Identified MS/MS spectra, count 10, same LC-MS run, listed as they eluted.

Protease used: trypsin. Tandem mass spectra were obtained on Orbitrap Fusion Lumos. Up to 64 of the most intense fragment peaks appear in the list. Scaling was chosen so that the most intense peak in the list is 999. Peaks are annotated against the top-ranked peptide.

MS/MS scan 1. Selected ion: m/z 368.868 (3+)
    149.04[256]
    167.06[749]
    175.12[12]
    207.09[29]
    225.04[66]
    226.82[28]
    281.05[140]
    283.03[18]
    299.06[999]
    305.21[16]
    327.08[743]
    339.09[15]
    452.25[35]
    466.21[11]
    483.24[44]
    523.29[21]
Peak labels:
- y1, 175.12
- cleaved tag, 305.21
- b1, 452.25
- y4-NH3, 466.21
- y4, 483.24
- b2, 523.29
Top candidate: [TMTpro]-M[Oxidation]AVNGHR (90%)
Elemental formula: C39[13C]7H78N14[15N]2O13S
Cleavages seen: 4 of 6

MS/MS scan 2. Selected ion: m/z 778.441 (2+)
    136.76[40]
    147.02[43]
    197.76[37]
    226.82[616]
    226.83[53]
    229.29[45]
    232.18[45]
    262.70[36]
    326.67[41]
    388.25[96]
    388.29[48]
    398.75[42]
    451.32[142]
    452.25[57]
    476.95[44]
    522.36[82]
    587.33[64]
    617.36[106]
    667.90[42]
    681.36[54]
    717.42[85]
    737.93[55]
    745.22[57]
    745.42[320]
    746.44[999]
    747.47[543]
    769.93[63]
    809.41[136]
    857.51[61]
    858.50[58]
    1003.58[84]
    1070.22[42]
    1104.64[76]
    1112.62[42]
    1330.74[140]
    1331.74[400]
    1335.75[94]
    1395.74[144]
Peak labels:
- y1, 451.32
- b1, 452.25
- y2, 522.36
- b3-CH4SO, 617.36
- b3, 681.36
- b4-CH4SO, 745.42
- p-CH4SO++, 746.44
- y4, 747.47
- p-NH3++, 769.93
- b4, 809.41
- y5-NH3, 858.50
- y6, 1003.58
- y7, 1104.64
Top candidate: [TMTpro]-M[Oxidation]TQQPQAK[TMTpro] (99%)
Elemental formula: C54[13C]14H116N14[15N]4O20S
Cleavages seen: 6 of 7

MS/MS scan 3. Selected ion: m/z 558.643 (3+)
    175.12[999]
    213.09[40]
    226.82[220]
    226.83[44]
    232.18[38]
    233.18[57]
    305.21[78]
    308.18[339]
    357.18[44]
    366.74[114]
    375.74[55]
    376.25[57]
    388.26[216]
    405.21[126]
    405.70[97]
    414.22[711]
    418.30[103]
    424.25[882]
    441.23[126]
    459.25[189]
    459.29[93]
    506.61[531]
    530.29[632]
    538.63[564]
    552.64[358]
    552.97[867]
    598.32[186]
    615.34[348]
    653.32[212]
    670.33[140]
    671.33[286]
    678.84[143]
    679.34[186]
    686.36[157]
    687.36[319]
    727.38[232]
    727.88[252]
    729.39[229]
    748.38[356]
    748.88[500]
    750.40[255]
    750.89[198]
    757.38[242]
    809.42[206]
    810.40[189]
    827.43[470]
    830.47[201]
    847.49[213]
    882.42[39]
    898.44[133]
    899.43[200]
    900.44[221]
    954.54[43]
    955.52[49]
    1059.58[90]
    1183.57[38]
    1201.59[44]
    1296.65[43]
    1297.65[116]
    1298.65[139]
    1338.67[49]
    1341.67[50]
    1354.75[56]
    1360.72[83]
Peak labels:
- y1, 175.12
- int(DP), 213.09
- cleaved tag, 305.21
- y4++, 308.18
- y5-NH3++, 357.18
- b4++, 366.74
- y6-H2O++, 405.21
- y6-NH3++, 405.70
- y6++, 414.22
- b1, 418.30
- b5++, 424.25
- int(FHR), 441.23
- b7++, 530.29
- p-H2O+++, 552.64
- p-NH3+++, 552.97
- y4-NH3, 598.32
- y4, 615.34
- int(PDFHR), 653.32
- b10++, 750.40
- y6-H2O, 809.42
- y6-NH3, 810.40
- y6, 827.43
- b5-NH3, 830.47
- b5, 847.49
- b7, 1059.58
Top candidate: [TMTpro]-LTGRDPDFHRR (99%)
Elemental formula: C66[13C]7H117N23[15N]2O20
Cleavages seen: 5 of 10

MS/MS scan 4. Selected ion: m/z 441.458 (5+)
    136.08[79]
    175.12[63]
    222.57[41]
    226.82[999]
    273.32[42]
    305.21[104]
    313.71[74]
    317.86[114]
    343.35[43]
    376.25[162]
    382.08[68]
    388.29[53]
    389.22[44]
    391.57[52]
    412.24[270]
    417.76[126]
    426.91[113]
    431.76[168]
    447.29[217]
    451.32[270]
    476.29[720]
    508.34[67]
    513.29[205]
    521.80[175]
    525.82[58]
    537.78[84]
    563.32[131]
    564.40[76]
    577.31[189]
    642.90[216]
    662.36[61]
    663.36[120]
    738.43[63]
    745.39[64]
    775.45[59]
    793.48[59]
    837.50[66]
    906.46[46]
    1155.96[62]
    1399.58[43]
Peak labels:
- Y immonium, 136.08
- y1, 175.12
- cleaved tag, 305.21
- y5++, 313.71
- y8+++, 317.86
- b6++, 431.76
- y8++, 476.29
- b7++, 513.29
- y9++, 525.82
- b8++, 577.31
- y6-NH3, 738.43
Top candidate: [TMTpro]-RVGGSTYQVPVEVRPVR (90%)
Elemental formula: C91[13C]7H164N28[15N]2O27
Cleavages seen: 6 of 16

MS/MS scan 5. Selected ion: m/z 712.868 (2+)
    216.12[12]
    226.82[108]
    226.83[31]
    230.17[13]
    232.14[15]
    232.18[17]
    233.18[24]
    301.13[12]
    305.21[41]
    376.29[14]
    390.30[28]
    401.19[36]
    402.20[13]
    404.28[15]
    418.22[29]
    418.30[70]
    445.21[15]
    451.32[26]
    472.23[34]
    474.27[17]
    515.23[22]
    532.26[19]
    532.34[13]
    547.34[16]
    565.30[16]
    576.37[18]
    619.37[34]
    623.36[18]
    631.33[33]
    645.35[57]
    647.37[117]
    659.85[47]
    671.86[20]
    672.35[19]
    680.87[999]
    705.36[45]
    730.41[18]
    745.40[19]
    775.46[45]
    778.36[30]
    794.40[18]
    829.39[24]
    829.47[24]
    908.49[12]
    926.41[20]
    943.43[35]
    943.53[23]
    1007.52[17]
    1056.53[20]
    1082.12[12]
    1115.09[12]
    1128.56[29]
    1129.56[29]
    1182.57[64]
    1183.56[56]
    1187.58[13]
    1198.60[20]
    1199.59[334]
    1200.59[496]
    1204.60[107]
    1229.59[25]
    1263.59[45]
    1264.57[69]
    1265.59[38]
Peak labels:
- y2, 232.14
- cleaved tag, 305.21
- a1, 390.30
- y3-NH3, 401.19
- y3, 418.22
- b1, 418.30
- y4-NH3, 515.23
- y4, 532.26
- b2, 532.34
- a3, 619.37
- y5, 631.33
- b3, 647.37
- p-CH4SO++, 680.87
- b4-CH4SO, 730.41
- y6, 778.36
- b4, 794.40
- y7-CH4SO, 829.39
- b5-CH4SO, 829.47
- y8-CH4SO, 943.43
- b6, 1007.52
Top candidate: [TMTpro]-LNDM[Oxidation]VNWGR (90%)
Elemental formula: C55[13C]7H98N16[15N]2O18S
Cleavages seen: 7 of 8

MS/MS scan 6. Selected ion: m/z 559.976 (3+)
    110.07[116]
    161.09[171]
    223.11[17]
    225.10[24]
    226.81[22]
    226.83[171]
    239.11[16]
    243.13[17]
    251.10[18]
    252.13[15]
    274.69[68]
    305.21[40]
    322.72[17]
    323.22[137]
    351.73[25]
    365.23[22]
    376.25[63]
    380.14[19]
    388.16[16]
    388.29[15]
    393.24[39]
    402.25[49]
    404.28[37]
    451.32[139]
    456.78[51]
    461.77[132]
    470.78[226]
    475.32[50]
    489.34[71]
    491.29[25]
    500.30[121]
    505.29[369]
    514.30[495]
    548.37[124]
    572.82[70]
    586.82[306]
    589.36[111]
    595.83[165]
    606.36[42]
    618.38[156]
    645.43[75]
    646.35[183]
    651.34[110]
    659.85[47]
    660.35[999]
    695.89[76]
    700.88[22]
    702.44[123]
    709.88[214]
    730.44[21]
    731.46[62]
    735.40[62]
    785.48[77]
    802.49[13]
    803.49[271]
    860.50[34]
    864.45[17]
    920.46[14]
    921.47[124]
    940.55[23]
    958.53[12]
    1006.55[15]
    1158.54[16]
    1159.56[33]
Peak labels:
- H immonium, 110.07
- y2, 161.09
- int(SY-CO), 223.11
- int(HS), 225.10
- int(TH), 239.11
- int(SY), 251.10
- cleaved tag, 305.21
- b1, 376.25
- int(SYE), 380.14
- int(HSY), 388.16
- b6-H2O++, 461.77
- b6++, 470.78
- b2, 475.32
- b7-H2O++, 505.29
- b7++, 514.30
- b8-H2O++, 586.82
- b3, 589.36
- b8++, 595.83
- b9++, 660.35
- b10-H2O++, 700.88
- b4, 702.44
- b10++, 709.88
- b5-H2O, 785.48
- b5, 803.49
- b6, 940.55
Top candidate: [TMTpro]-AVNITHSYEVVAA (99%)
Elemental formula: C69[13C]7H121N17[15N]2O23
Cleavages seen: 11 of 12
Probable second peptide in the scan: [TMTpro]-VMAEEGLPPK[TMTpro] (3+), giving y1 451.32, y2 548.37, b3 606.36, y3 645.43, b4 735.40, b5 864.45, b6 921.47

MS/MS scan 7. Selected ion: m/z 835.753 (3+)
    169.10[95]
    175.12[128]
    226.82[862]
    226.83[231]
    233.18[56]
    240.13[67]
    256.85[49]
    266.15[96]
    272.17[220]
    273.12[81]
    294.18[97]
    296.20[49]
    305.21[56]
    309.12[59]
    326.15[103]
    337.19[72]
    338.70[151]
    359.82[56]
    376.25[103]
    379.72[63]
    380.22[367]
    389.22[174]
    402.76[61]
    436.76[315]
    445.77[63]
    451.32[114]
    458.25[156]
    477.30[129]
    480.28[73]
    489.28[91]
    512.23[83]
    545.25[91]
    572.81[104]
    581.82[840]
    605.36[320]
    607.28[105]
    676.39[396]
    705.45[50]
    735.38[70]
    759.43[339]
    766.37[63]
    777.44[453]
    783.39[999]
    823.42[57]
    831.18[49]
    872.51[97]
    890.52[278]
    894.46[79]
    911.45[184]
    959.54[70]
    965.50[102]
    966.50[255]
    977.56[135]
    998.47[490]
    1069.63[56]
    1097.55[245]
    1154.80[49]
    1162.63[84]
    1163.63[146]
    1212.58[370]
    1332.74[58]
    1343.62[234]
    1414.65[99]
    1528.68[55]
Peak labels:
- y1, 175.12
- y2, 272.17
- int(SNA), 273.12
- cleaved tag, 305.21
- int(PNN), 326.15
- b1, 376.25
- y3, 458.25
- b2, 477.30
- int(PNNW), 512.23
- b3, 605.36
- b4, 676.39
- b5-H2O, 759.43
- y6-NH3, 766.37
- b5, 777.44
- y6, 783.39
- b6-H2O, 872.51
- b6, 890.52
- y7, 911.45
- b7-H2O, 959.54
- b7, 977.56
- y8, 998.47
- y9, 1097.55
- b9, 1162.63
- y10, 1212.58
- y11, 1343.62
- y12, 1414.65
- y13, 1528.68
Top candidate: [TMTpro]-ATQATLSNAMDVSQPNNWPR (99%)
Elemental formula: C100[13C]7H170N30[15N]2O35S
Cleavages seen: 17 of 19

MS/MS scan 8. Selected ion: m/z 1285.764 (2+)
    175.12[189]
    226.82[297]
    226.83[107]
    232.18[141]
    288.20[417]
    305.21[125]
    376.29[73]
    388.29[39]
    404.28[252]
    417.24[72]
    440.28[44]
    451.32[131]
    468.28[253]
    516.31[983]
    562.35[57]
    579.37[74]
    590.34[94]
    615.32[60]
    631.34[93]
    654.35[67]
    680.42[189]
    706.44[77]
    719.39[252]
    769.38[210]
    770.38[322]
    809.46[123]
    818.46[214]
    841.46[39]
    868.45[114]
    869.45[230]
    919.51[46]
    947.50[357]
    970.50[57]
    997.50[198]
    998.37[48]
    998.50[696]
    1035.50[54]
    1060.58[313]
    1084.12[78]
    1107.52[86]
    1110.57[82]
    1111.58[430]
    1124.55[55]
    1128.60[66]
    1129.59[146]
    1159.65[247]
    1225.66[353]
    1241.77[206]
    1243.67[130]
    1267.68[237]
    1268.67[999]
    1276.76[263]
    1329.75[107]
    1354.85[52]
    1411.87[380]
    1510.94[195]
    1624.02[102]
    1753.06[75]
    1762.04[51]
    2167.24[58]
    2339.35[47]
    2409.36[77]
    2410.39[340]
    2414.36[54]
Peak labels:
- cleaved tag, 305.21
- a1, 376.29
- b1, 404.28
- y1, 451.32
- a3, 562.35
- y2, 579.37
- b3, 590.34
- y3, 680.42
- y7++, 706.44
- b4, 719.39
- y4, 809.46
- b5, 818.46
- a6, 919.51
- b6, 947.50
- b7, 1060.58
- y14++, 1084.12
- b8, 1159.65
- y5, 1241.77
- p-H2O++, 1276.76
- b10, 1329.75
- y6, 1354.85
- y7, 1411.87
- y8, 1510.94
- y9, 1624.02
- y10, 1753.06
- b11, 1762.04
- y14, 2167.24
Top candidate: [TMTpro]-VGEEVEIVGIK[TMTpro]ETQK[TMTpro] (99%)
Elemental formula: C96[13C]21H199N21[15N]6O35
Cleavages seen: 13 of 14

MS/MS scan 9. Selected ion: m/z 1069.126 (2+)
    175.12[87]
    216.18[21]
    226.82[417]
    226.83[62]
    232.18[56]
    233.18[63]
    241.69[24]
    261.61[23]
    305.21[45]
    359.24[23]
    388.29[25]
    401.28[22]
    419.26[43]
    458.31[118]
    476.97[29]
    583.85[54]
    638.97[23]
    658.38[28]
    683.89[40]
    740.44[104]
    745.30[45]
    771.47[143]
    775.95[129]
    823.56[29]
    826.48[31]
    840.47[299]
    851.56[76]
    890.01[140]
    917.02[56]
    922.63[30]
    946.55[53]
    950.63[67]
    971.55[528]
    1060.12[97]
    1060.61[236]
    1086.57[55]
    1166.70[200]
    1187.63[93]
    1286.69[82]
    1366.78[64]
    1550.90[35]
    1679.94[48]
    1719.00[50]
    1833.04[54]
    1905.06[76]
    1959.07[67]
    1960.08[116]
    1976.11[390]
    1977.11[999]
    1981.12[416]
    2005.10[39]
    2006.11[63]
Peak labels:
- y1, 175.12
- cleaved tag, 305.21
- y3, 359.24
- b1, 419.26
- y4, 458.31
- y6, 658.38
- b7++, 683.89
- b8++, 740.44
- y7, 771.47
- b9++, 775.95
- a2, 823.56
- b10++, 840.47
- b2, 851.56
- b11++, 890.01
- a3, 922.63
- b12++, 946.55
- b3, 950.63
- y9, 971.55
- p-H2O++, 1060.12
- p-NH3++, 1060.61
- y10, 1086.57
- b5, 1166.70
- y11, 1187.63
- y12, 1286.69
- b7, 1366.78
- b9, 1550.90
- b10, 1679.94
- y13, 1719.00
Top candidate: [TMTpro]-NK[TMTpro]VTDAEIAEVLAR (99%)
Elemental formula: C81[13C]14H163N21[15N]4O29
Cleavages seen: 12 of 13

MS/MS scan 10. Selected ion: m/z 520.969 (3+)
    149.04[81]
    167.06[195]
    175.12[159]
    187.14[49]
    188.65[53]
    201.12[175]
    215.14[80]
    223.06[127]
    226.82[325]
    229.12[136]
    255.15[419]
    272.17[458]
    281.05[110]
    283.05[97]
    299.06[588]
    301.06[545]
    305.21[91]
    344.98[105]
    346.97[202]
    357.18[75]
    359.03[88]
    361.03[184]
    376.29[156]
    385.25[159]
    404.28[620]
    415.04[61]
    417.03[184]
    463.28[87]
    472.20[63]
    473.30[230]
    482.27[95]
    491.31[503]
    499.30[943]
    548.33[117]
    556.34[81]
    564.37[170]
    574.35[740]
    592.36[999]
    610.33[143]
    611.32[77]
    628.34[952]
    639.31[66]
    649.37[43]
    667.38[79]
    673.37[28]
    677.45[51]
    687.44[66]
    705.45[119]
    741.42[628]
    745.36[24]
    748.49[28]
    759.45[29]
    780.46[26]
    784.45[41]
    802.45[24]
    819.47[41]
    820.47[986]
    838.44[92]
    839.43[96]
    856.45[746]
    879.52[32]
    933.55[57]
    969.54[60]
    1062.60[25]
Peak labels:
- y1, 175.12
- int(TL-CO), 187.14
- int(LD-CO), 201.12
- int(TL), 215.14
- int(LD), 229.12
- y2-NH3, 255.15
- y2, 272.17
- cleaved tag, 305.21
- int(LEN), 357.18
- a1, 376.29
- y3, 385.25
- b1, 404.28
- int(DLEN), 472.20
- b2-H2O, 473.30
- y4-NH3, 482.27
- b2, 491.31
- y4, 499.30
- a3, 564.37
- b3-H2O, 574.35
- b3, 592.36
- y5-H2O, 610.33
- y5-NH3, 611.32
- y5, 628.34
- a4, 677.45
- b4-H2O, 687.44
- b4, 705.45
- y6, 741.42
- b5, 820.47
- y7-H2O, 838.44
- y7-NH3, 839.43
- y7, 856.45
- b6, 933.55
- y8, 969.54
- b7, 1062.60
Top candidate: [TMTpro]-VSTLDLENLPR (99%)
Elemental formula: C62[13C]7H118N16[15N]2O22
Cleavages seen: 10 of 10